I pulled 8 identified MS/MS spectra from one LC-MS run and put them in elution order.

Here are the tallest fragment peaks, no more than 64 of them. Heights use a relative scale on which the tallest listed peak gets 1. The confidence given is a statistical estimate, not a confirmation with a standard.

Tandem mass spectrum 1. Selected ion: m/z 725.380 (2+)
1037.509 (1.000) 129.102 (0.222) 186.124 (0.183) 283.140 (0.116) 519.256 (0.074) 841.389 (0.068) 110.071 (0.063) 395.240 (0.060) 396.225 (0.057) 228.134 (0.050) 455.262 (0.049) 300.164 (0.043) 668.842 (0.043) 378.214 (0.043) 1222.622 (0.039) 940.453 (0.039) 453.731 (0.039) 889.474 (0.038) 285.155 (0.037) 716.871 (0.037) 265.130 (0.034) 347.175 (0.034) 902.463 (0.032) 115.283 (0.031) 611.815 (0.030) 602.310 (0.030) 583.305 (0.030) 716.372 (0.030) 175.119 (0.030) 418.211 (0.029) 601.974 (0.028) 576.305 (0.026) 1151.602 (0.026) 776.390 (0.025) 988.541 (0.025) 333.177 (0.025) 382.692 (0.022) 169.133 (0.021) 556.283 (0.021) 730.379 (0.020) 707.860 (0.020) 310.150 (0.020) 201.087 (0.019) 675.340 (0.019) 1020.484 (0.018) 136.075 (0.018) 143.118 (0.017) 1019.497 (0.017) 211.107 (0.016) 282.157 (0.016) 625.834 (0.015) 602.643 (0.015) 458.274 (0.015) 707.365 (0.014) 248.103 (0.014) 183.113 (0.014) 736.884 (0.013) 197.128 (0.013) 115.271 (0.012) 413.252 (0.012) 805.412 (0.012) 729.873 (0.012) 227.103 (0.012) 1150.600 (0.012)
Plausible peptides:
- LNGKPVDGMYSIR (confidence 0.99)
PTMs: none | Elemental formula: C63H104N18O19S | Calculated monoisotopic mass: 1448.7446 Da | Share of listed intensity explained: 62% | Protein's organism: Akkermansia muciniphila | Stretches of unproven order: D7-I12
Annotated peaks: 175.119 is y1, 841.389 is y7, 940.453 is y8, 1037.509 is y9, 519.256 is y9++, 583.305 is y10++, 1222.622 is y11, 611.815 is y11++, 668.842 is y12++, 228.134 is b2, 285.155 is b3, 413.252 is b4, 1019.497 is y9-H2O, 1020.484 is y9-NH3, 211.107 is b2-NH3, 395.240 is b4-H2O, 396.225 is b4-NH3, 707.365 is b7-NH3, 716.372 is p-H2O++, 716.871 is p-NH3++, 169.133 is PV-CO internal, 186.124 is GK internal, 197.128 is PV internal, 300.164 is NGK internal, 136.075 is imm. Y

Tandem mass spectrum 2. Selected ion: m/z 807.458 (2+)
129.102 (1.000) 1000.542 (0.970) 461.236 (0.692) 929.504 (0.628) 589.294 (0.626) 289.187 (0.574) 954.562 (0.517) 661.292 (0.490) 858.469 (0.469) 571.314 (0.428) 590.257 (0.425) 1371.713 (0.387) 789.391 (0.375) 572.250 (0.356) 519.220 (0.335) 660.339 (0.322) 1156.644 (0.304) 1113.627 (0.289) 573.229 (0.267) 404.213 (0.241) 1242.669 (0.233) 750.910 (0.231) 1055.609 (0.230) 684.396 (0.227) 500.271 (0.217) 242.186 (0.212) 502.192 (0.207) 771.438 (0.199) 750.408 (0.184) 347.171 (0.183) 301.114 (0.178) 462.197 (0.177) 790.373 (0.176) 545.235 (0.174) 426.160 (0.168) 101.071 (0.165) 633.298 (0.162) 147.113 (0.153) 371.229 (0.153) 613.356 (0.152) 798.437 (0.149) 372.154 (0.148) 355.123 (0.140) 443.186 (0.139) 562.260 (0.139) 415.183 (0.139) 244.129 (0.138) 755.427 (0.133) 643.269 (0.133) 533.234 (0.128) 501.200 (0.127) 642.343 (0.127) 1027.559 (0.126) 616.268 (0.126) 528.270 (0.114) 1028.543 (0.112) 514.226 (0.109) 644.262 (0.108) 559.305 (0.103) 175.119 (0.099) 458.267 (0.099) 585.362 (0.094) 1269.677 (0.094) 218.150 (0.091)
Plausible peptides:
- LTDKTTPAEALQVVK (confidence 0.90)
PTMs: none | Elemental formula: C71H124N18O24 | Calculated monoisotopic mass: 1612.9036 Da | Share of listed intensity explained: 22% | Protein's organism: Akkermansia muciniphila | Stretches of unproven order: T2-K4, P7-A10
Annotated peaks: 147.113 is y1, 954.562 is y9, 1055.609 is y10, 1156.644 is y11, 750.910 is y14++, 458.267 is b4, 559.305 is b5, 1028.543 is b10, 571.314 is b11++, 1269.677 is b12, 129.102 is y1-H2O, 642.343 is b6-H2O, 101.071 is imm. Q
Probably mixed in: IKEEIAASSLPEAVR (2+, m/z 806.95): 175.119 is y1, 242.186 is b2, 371.229 is b3, 500.271 is b4, 613.356 is b5, 684.396 is b6, 755.427 is b7, 771.438 is y7, 858.469 is y8, 929.504 is y9, 1000.542 is y10, 1113.627 is y11, 1242.669 is y12, 1371.713 is y13

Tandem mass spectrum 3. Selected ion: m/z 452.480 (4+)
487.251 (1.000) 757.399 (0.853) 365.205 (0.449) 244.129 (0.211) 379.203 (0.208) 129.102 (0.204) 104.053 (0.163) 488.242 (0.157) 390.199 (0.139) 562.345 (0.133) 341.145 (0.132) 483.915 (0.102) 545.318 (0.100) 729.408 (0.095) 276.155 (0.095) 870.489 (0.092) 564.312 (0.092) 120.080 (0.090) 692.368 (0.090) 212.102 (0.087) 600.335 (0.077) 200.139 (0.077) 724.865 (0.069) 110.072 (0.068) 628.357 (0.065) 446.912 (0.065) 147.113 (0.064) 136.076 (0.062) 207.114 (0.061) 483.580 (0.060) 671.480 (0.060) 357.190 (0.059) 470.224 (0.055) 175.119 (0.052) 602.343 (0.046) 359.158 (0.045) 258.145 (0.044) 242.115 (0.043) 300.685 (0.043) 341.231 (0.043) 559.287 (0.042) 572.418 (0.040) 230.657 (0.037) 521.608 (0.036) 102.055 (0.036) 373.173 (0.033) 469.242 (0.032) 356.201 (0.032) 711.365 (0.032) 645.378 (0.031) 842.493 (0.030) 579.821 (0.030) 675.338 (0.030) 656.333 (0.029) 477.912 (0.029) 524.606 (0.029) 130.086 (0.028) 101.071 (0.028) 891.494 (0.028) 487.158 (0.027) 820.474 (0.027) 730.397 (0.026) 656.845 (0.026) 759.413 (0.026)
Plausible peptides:
- MNIHEYQAKQLFER (confidence 0.90)
PTMs: none | Elemental formula: C80H123N23O23S | Calculated monoisotopic mass: 1805.8883 Da | Share of listed intensity explained: 17% | Protein's organism: Akkermansia muciniphila | Stretches of unproven order: N2-I3, E5-Q7, L11-E13
Annotated peaks: 175.119 is y1, 564.312 is y4, 692.368 is y5, 820.474 is y6, 891.494 is y7, 656.333 is y10++, 724.865 is y11++, 483.580 is y11+++, 559.287 is y13+++, 675.338 is y5-NH3, 101.071 is imm. Q, 102.055 is imm. E, 104.053 is imm. M, 110.072 is imm. H, 120.080 is imm. F, 136.076 is imm. Y, 483.915 is y11+++ iso1

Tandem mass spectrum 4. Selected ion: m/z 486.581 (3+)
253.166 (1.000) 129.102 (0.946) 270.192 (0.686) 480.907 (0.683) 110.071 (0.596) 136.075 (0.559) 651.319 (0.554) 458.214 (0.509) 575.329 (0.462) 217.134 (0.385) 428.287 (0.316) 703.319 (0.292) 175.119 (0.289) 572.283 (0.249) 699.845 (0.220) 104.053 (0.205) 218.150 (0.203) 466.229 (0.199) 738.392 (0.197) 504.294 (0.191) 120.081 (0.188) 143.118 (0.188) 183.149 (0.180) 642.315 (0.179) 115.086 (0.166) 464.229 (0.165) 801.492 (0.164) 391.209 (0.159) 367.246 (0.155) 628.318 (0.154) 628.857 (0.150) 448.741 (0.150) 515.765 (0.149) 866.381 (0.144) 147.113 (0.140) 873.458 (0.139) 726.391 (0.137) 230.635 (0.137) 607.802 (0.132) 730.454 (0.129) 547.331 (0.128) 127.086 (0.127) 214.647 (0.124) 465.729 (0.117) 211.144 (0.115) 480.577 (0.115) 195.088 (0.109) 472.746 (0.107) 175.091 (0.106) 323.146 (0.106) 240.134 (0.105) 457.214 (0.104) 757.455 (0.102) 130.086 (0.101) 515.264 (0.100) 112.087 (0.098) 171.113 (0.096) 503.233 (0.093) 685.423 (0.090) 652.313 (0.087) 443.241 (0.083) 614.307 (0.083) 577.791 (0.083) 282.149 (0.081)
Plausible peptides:
- RSFLAYMERER (confidence 0.99)
PTMs: none | Elemental formula: C63H100N20O18S | Calculated monoisotopic mass: 1456.7245 Da | Share of listed intensity explained: 35% | Protein's organism: Akkermansia muciniphila | Stretches of unproven order: M7-E8
Annotated peaks: 175.119 is y1, 230.635 is y3++, 607.802 is y9++, 651.319 is y10++, 391.209 is b3, 504.294 is b4, 575.329 is b5, 738.392 is b6, 577.791 is b9++, 642.315 is b10++, 572.283 is y4-NH3, 703.319 is y5-NH3, 866.381 is y6-NH3, 547.331 is a5, 480.577 is p-H2O+++, 480.907 is p-NH3+++, 104.053 is imm. M, 112.087 is imm. R-NH3, 120.081 is imm. F, 136.075 is imm. Y

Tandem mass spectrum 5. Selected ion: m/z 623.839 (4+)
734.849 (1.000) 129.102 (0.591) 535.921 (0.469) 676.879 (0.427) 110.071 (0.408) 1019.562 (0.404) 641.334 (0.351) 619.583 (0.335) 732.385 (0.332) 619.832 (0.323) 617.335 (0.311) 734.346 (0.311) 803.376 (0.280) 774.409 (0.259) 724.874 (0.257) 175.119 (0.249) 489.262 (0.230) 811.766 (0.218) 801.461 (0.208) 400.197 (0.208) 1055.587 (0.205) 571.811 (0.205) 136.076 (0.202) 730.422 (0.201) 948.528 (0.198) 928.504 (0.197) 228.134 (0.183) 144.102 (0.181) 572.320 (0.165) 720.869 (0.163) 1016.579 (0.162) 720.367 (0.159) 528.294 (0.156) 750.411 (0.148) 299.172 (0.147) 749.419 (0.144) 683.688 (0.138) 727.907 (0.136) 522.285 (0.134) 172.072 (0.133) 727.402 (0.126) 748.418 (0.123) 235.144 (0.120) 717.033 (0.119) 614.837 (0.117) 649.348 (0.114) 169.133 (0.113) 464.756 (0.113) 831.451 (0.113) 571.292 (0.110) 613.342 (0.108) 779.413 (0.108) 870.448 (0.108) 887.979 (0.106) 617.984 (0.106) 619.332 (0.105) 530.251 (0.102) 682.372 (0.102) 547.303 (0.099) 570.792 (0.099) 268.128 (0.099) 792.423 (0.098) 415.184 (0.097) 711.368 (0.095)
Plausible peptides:
- RGMPVRDTGRPIEVPVGQCVLGR (confidence 0.90)
PTMs: none | Elemental formula: C105H182N36O30S2 | Calculated monoisotopic mass: 2491.3264 Da | Share of listed intensity explained: 24% | Protein's organism: Akkermansia muciniphila | Stretches of unproven order: G2-E13, G17-Q18, V20-G22
Annotated peaks: 175.119 is y1, 547.303 is y5, 732.385 is y7, 831.451 is y8, 928.504 is y9, 464.756 is y9++, 779.413 is y22+++, 489.262 is b13+++, 522.285 is b14+++, 649.348 is b18+++, 683.688 is b19+++, 724.874 is b13-NH3++, 774.409 is b14-NH3++, 619.332 is p-H2O++++, 619.583 is p-NH3++++, 619.832 is p-NH3++++ iso1

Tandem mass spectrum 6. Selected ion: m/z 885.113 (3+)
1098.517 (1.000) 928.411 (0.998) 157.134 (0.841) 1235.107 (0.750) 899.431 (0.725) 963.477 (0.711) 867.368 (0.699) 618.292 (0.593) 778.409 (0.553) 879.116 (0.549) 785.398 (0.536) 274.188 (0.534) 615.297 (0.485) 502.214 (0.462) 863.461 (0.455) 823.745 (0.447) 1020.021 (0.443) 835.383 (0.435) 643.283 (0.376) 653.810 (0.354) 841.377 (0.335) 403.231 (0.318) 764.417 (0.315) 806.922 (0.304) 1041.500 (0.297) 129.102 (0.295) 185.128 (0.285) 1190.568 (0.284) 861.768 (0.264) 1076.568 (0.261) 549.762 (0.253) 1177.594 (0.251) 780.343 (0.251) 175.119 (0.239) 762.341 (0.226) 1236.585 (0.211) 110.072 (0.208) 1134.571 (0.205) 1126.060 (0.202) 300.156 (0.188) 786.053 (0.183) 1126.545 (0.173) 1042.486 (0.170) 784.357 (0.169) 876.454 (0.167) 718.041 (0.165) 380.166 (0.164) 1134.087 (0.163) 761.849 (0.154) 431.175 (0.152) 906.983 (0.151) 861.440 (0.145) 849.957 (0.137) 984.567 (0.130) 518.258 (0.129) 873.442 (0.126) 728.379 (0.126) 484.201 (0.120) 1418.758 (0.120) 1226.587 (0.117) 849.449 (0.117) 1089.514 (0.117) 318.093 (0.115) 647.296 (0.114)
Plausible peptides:
- AIDSDLLKKFSEAHGISGHEDEVR (confidence 0.99)
PTMs: none | Elemental formula: C114H181N33O40 | Calculated monoisotopic mass: 2652.3144 Da | Share of listed intensity explained: 76% | Protein's organism: Akkermansia muciniphila | Stretches of unproven order: A1-I2, S11-E12
Annotated peaks: 175.119 is y1, 274.188 is y2, 403.231 is y3, 518.258 is y4, 647.296 is y5, 784.357 is y6, 841.377 is y7, 928.411 is y8, 1041.500 is y9, 1098.517 is y10, 549.762 is y10++, 618.292 is y11++, 653.810 is y12++, 761.849 is y14++, 835.383 is y15++, 899.431 is y16++, 963.477 is y17++, 1020.021 is y18++, 1076.568 is y19++, 1134.087 is y20++, 1177.594 is y21++, 785.398 is y21+++, 1235.107 is y22++, 185.128 is b2, 300.156 is b3, 502.214 is b5, 615.297 is b6, 728.379 is b7, 984.567 is b9, 1418.758 is b13, 778.409 is b14++, 806.922 is b15++, 863.461 is b16++, 906.983 is b17++, 1126.060 is b21++, 1190.568 is b22++, 1226.587 is y22-NH3++, 484.201 is b5-H2O, 157.134 is a2, 879.116 is p-H2O+++, 318.093 is DSD internal, 431.175 is IDSD internal, 110.072 is imm. H

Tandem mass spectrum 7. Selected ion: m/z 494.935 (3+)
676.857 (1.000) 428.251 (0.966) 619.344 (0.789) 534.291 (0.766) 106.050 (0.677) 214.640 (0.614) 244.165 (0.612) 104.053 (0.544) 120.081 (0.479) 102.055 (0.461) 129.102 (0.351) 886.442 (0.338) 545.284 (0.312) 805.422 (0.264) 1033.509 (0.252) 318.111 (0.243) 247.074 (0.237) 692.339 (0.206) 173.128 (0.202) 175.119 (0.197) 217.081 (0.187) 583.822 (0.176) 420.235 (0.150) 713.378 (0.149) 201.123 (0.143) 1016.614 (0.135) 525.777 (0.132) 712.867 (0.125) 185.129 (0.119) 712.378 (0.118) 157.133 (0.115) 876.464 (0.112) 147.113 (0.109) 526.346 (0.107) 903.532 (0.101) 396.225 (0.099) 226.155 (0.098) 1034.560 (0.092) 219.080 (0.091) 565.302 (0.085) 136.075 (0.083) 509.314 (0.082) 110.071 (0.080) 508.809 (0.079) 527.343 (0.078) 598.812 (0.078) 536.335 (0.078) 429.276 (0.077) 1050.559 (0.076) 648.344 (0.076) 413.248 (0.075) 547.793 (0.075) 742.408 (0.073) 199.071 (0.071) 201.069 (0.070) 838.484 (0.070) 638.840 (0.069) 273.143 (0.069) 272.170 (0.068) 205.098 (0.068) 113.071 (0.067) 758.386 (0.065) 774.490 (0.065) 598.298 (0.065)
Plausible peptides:
- ISKIKGFLEMTES (confidence 0.90)
PTMs: none | Elemental formula: C66H111N15O21S | Calculated monoisotopic mass: 1481.7800 Da | Share of listed intensity explained: 22% | Protein's organism: Akkermansia muciniphila | Stretches of unproven order: I1-S2, K3-F7, L8-E9, M10-E12
Annotated peaks: 106.050 is y1, 201.123 is b2, 774.490 is b7, 1016.614 is b9, 508.809 is b9++, 217.081 is y2-H2O, 173.128 is a2, 102.055 is imm. E, 104.053 is imm. M, 120.081 is imm. F, 509.314 is b9++ iso1

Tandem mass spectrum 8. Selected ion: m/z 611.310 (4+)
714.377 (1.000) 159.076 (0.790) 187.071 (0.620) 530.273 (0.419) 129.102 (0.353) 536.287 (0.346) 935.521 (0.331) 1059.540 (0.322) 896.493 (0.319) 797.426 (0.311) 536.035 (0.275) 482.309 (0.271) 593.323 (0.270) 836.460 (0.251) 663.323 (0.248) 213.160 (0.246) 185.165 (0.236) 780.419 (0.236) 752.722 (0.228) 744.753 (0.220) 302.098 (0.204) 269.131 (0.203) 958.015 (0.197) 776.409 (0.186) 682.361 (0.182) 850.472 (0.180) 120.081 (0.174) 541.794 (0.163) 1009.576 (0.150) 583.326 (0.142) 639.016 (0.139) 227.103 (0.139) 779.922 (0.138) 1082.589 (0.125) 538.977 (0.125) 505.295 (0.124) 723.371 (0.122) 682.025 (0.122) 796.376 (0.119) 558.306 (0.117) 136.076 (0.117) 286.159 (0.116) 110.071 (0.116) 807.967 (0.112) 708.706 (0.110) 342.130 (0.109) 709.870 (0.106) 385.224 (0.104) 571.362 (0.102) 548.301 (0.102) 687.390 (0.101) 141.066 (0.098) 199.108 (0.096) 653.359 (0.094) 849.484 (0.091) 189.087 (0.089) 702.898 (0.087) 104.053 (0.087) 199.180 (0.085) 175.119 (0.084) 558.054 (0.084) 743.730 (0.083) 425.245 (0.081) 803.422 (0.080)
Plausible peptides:
- DADPESQAAKKLEPWIDNMRK (confidence 0.90)
PTMs: none | Elemental formula: C105H168N30O35S | Calculated monoisotopic mass: 2441.2009 Da | Share of listed intensity explained: 48% | Protein's organism: Akkermansia muciniphila | Stretches of unproven order: D1-A2, S6-Q7, A8-E13, P14-W15, N18-K21
Annotated peaks: 548.301 is y4, 663.323 is y5, 776.409 is y6, 1059.540 is y8, 530.273 is y8++, 850.472 is y14++, 958.015 is y16++, 639.016 is y16+++, 682.025 is y17+++, 714.377 is y18+++, 536.035 is y18++++, 752.722 is y19+++, 187.071 is b2, 302.098 is b3, 129.102 is y1-H2O, 159.076 is a2, 342.130 is DPE internal, 104.053 is imm. M, 536.287 is y18++++ iso1, 682.361 is y17+++ iso1

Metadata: In terms of species, the sample is from Akkermansia muciniphila ATCC BAA-835. Sample conditions: strain: MucT (ATCC BAA-835); material: cells; medium: basal medium; treatment: vehicle control; time: 21 h. Protease for the digest: trypsin. Peptides were fragmented with HCD and the spectra were recorded on Orbitrap Exploris 480.